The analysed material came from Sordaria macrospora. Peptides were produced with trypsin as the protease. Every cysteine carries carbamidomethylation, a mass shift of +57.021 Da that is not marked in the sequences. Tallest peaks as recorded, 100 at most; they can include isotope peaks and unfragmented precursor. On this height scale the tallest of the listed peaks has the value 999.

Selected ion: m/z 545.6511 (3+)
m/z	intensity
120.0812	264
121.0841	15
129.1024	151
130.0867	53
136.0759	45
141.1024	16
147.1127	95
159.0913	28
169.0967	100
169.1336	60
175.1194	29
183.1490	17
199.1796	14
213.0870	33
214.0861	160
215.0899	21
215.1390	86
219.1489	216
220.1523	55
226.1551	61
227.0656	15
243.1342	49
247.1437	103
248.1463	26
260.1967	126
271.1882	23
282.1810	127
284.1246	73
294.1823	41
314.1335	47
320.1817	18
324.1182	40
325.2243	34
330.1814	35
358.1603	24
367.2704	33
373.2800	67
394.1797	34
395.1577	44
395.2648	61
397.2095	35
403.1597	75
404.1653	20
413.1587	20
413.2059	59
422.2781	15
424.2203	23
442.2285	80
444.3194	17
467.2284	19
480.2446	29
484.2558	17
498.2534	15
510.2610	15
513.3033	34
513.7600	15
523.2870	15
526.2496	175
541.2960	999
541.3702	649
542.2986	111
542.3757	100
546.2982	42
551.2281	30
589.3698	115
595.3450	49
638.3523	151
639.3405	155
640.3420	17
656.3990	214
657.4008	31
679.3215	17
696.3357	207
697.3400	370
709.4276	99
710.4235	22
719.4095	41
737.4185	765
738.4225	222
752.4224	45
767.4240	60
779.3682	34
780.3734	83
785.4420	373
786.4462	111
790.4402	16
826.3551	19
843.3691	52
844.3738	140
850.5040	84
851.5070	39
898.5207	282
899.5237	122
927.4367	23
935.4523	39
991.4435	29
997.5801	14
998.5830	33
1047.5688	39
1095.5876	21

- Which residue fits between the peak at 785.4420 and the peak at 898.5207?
  Observed 113.0787, residue mass 113.0841, matched to leucine or isoleucine (L/I).

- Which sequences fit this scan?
  KPTDVPVIEDPAILK [firm]

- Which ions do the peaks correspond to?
  b5 (541.2960), b7 (737.4185), y5 (541.3702), y7 (785.4420), y8 (898.5207), b7 13C (738.4225), y6 (656.3990), y1-H2O (129.1024), b6 (638.3523), PAI internal (282.1810), y2 (260.1967), y8 13C (899.5237), b5 13C (542.2986), y7 13C (786.4462), y5 13C (542.3757), PA internal (169.0967), a7 (709.4276), y1 (147.1127), IE-CO internal (215.1390), b8 (850.5040), b4 (442.2285), DPA internal (284.1246), y3 (373.2800), b2 (226.1551), PAIL internal (395.2648), y7-H2O (767.4240), PTDV internal (413.2059), y1-NH3 (130.0867), IE internal (243.1342), PTD internal (314.1335), b7-H2O (719.4095), b8 13C (851.5070), DPAI internal (397.2095), a5 (513.3033), DP internal (213.0870), y6 13C (657.4008), IED internal (358.1603), b4-H2O (424.2203), y5++ (271.1882), y4 (444.3194), PA-CO internal (141.1024), b5-H2O (523.2870), y9 (997.5801)

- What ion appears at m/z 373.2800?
  m/z 373.2800 = y3; the last 3 residues (ILK), charge 1+.

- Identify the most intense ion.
  m/z 541.2960 = b5; the first 5 residues (KPTDV), charge 1+.

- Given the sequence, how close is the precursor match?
  The calculated m/z comes out at 545.6503, for an error of +1.5 ppm.

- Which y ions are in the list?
  y1, y2, y3, y4, y5, y6, y7, y8 and y9.